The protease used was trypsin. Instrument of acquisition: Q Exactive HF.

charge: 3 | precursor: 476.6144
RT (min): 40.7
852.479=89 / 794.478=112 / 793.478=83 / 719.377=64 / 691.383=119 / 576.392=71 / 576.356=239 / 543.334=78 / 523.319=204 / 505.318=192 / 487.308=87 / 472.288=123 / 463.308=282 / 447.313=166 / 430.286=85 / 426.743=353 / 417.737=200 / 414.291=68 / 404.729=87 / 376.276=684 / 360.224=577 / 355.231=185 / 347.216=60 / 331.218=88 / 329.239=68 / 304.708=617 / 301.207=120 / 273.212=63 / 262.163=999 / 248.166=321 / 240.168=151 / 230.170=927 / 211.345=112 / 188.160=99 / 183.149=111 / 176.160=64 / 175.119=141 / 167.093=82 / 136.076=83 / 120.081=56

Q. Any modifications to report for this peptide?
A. Yes. Modification list: a TMT 6/10/11-plex tag on the N-terminus and a TMT 6/10/11-plex tag on K9.

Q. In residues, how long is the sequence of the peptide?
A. Peptide length = 9 residues.

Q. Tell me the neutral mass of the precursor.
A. It comes to 1426.821 Da, via (m/z − 1.00728) × 3.

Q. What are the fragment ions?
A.
- 376.276: y1 +K(tmt)
- 447.313: y2 +A
- 576.356: y3 +E
- 523.319: b3 +(tmt)-GHV
- 262.163: b3²⁺
- 852.479: b6 +ELS
- 426.743: b6²⁺
- 430.286: y2-NH3
- 417.737: b6-H2O²⁺
- 230.170: intact tag

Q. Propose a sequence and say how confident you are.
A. {"(tmt)-GHVELSEAK(tmt)": "very likely"}

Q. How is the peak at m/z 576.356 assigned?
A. The ion y3 gives the peak at m/z 576.356; it corresponds to the last 3 residues (EAK), charge 1+.

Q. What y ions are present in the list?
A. y1, y2 and y3.